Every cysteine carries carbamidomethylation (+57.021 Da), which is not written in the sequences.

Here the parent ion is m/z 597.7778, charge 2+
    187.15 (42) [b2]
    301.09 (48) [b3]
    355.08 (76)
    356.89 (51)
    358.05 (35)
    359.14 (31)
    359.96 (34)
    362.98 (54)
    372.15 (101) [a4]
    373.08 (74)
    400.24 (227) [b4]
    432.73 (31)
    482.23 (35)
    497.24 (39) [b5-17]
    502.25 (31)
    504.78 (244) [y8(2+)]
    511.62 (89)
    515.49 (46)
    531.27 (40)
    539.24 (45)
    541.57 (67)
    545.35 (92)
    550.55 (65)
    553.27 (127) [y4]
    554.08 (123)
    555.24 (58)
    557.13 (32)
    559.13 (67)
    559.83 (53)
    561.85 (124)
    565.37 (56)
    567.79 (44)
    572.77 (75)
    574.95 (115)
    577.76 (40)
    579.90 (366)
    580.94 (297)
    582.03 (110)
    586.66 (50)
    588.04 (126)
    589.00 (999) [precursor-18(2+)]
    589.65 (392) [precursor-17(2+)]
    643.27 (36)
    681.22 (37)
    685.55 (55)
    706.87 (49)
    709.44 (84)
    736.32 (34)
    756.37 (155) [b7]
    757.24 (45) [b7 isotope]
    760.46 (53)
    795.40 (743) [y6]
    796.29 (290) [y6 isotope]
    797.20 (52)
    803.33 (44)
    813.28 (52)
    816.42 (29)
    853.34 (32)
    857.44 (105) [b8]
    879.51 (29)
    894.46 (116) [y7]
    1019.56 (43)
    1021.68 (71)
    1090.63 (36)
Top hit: DANVNQNTYR
ID confidence: confident
PTMs: none
Calculated monoisotopic mass: 1193.5425 Da
Mass error: -1.2 ppm
Cleavages seen: 6 of 9
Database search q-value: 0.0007
Protein: Aspartate aminotransferase (KP509_02G087300, A0A8T2VC47)
Residues: 176-185
Precursor neutral mass: 1193.541 Da

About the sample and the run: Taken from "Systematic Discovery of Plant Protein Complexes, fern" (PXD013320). Organism of origin: Ceratopteris richardii. Recorded for this sample: run type: fraction series; material: frond extract; extract: native extract, size exclusion chromatography. The protease here was trypsin. Acquired on Orbitrap Fusion. Fragment masses are of low resolution, good to about 0.5 m/z.